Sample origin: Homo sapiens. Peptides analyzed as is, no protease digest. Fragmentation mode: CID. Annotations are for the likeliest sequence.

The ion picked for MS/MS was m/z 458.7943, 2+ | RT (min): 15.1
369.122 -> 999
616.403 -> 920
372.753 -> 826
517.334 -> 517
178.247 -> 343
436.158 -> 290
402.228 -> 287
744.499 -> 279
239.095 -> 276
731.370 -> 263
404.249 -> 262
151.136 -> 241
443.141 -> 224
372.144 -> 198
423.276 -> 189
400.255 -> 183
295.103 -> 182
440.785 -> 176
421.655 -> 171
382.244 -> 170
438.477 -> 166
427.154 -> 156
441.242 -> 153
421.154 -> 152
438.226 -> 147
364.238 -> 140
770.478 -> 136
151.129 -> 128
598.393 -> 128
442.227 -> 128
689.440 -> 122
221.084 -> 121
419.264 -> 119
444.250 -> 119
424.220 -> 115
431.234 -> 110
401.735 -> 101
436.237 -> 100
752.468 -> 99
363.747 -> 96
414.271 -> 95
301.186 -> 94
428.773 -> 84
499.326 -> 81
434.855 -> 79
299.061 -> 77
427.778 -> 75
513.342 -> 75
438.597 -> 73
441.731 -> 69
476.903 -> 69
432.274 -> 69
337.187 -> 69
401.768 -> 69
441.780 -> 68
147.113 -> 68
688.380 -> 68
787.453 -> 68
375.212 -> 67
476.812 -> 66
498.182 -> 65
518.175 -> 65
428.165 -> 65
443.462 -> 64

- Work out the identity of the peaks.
  147.113 y1 +K, 404.249 y4 +GTV, 517.334 y5 +L, 616.403 y6 +V, 744.499 y7 +K, 372.753 y7++, 423.276 y8++ +T, 301.186 b3 +ATK, 400.255 b4 +V, 513.342 b5 +L, 770.478 b8 +GTV, 499.326 y5-H2O, 598.393 y6-H2O, 363.747 y7-H2O++, 364.238 y7-NH3++, 414.271 y8-H2O++, 382.244 b4-H2O, 752.468 b8-H2O

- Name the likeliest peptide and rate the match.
  ATKVLGTVK
Reliability: 0.99

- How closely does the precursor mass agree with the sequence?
  That is an error of -1.4 ppm, since the calculated m/z is 458.7949.